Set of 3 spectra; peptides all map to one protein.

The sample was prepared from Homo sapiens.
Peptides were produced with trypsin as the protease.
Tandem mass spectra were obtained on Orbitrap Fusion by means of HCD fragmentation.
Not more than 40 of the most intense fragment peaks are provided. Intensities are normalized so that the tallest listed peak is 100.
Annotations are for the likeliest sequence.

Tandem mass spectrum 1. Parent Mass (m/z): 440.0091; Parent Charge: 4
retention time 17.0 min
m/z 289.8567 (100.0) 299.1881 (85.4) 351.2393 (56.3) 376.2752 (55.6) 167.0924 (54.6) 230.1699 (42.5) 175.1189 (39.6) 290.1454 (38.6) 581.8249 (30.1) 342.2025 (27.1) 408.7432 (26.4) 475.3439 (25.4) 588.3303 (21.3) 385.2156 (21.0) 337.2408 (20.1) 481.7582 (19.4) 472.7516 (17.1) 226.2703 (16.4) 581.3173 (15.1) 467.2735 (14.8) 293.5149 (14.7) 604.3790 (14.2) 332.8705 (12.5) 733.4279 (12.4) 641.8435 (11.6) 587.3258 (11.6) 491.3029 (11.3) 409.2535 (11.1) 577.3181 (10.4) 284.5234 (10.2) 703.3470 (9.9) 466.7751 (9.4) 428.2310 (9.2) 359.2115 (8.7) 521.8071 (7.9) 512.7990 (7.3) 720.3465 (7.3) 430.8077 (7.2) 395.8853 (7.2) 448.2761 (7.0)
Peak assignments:
- 230.1699: whole tag
- 299.1881: b3^3
- 342.2025: b4^3
- 351.2393: b2^2
- 376.2752: y1
- 385.2156: b5^3
- 428.2310: b6^3
- 448.2761: b3^2
- 475.3439: y2
- 512.7990: b4^2
- 577.3181: b5^2
- 604.3790: y3
- 641.8435: b6^2
- 733.4279: y4
Interpretation: [+229.1629]-K[+229.1629]NH[+57.0215]EEEVK[+229.1629]
Posterior probability: 90%

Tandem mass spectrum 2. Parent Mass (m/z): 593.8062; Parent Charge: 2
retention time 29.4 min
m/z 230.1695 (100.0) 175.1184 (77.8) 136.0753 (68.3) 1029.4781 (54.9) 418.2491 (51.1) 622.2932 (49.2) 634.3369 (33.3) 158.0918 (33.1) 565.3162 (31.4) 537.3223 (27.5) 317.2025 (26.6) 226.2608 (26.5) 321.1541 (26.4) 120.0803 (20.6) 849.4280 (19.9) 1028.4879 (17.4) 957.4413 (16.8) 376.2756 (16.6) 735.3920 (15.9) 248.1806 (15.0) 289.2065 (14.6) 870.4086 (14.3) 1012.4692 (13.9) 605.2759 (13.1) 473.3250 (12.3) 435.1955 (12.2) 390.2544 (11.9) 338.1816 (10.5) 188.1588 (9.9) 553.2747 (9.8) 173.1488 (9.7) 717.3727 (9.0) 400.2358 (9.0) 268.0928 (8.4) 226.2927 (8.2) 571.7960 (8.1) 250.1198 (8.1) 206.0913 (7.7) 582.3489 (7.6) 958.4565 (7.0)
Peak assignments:
- 120.0803: immonium F
- 136.0753: immonium Y
- 158.0918: y1-NH3
- 175.1184: y1
- 230.1695: whole tag
- 289.2065: a1
- 317.2025: b1
- 321.1541: y2-NH3
- 338.1816: y2
- 390.2544: a2
- 400.2358: b2-H2O
- 418.2491: b2
- 435.1955: y3-NH3
- 537.3223: a3
- 553.2747: y4
- 565.3162: b3
- 622.2932: y5
- 634.3369: b4
- 717.3727: b5-H2O
- 735.3920: b5
- 849.4280: b6
- 870.4086: y7
Interpretation: [+229.1629]-STFS[-18.0106]TNYR
Posterior probability: 85%
Alternatives: [+229.1629]-STFST[-18.0106]NYR (5%)

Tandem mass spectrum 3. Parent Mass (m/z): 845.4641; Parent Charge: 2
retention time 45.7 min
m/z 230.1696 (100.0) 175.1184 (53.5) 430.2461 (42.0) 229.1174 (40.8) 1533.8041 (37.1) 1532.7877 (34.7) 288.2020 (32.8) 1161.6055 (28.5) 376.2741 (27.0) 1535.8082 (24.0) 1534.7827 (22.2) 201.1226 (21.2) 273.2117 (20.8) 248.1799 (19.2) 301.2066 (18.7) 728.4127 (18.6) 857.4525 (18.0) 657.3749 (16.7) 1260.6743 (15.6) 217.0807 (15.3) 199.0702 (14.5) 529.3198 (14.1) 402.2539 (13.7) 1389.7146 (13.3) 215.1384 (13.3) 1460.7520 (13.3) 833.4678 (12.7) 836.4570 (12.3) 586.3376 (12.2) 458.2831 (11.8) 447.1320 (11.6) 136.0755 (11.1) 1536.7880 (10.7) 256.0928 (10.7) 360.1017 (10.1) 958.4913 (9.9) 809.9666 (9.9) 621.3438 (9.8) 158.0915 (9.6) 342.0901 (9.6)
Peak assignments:
- 158.0915: y1-NH3
- 175.1184: y1
- 201.1226: EV-CO internal
- 215.1384: TL internal
- 229.1174: EV internal
- 230.1696: whole tag
- 273.2117: a1
- 288.2020: y2
- 301.2066: b1
- 402.2539: a2
- 430.2461: b2
- 529.3198: b3
- 586.3376: b4
- 657.3749: b5
- 728.4127: b6
- 833.4678: y7
- 836.4570: precursor-H2O^2
- 857.4525: b7
- 1161.6055: y11
- 1260.6743: y12
- 1389.7146: y13
Interpretation: [+229.1629]-AEVGAAETTLTELR
Posterior probability: 99%

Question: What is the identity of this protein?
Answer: Keratin, type I cytoskeletal 18 (KRT18, P05783).

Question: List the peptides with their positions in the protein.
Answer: STFSTNYR (7-14), KNHEEEVK (215-222), AEVGAAETTLTELR (287-300).

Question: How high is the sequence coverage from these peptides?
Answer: The protein has 430 residues and they cover 30 of them (7%).